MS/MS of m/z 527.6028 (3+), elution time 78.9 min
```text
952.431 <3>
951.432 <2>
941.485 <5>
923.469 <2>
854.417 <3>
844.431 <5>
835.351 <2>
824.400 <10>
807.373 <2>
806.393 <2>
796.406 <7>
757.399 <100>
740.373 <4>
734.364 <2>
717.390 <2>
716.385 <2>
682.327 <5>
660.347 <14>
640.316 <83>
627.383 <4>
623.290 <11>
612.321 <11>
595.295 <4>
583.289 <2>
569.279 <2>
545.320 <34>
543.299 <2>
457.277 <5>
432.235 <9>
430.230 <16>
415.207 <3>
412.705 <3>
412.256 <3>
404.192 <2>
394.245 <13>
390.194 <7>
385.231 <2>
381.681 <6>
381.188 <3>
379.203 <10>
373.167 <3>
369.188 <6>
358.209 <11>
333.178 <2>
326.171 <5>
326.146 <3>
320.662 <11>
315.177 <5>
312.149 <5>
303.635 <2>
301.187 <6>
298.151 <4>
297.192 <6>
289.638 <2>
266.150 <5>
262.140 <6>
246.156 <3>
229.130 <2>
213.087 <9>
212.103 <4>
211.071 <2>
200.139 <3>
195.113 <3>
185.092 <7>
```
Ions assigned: {"246.156": "y2 +AR", "432.235": "y3 +W", "545.320": "y4 +I", "660.347": "y5 +D", "757.399": "y6 +P", "379.203": "y6 2+", "844.431": "y7 +S", "941.485": "y8 +P", "315.177": "b3 +ASR", "640.316": "b6 +PNN", "320.662": "b6 2+", "369.188": "b7 2+ +P", "824.400": "b8 +S", "412.705": "b8 2+", "229.130": "y2-NH3", "415.207": "y3-NH3", "740.373": "y6-NH3", "923.469": "y8-H2O", "298.151": "b3-NH3", "623.290": "b6-NH3", "312.149": "b6-NH3 2+", "806.393": "b8-H2O", "807.373": "b8-NH3", "404.192": "b8-NH3 2+", "612.321": "a6", "796.406": "a8", "185.092": "int(PS)", "212.103": "int(PN)", "213.087": "int(PD)", "326.146": "int(PNN)", "326.171": "int(PDI)", "583.289": "int(PDIWA)"}
What it could be:
#1 ASRPNNPSPDIWAR 99%
Modified residues: none
Elemental formula: C68H105N23O21
Precursor error: +0.7 ppm
Neutral mass: 1579.787 Da
Residues whose order the peaks leave open: A1-R3, P4-N6, A13-R14
Probable second peptide in the scan: EKPM[+15.9949]YGEVVAVGPGK (3+), giving y3 301.187, y4 358.209, y5 457.277, y7 627.383

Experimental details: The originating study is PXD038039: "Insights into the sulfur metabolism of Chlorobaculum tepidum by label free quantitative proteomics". Taxonomy: Chlorobaculum tepidum TLS. Experimental condition: material: whole cell lysate; time: 40 hours post incubation. Digestion was done with trypsin. Dissociation method: HCD.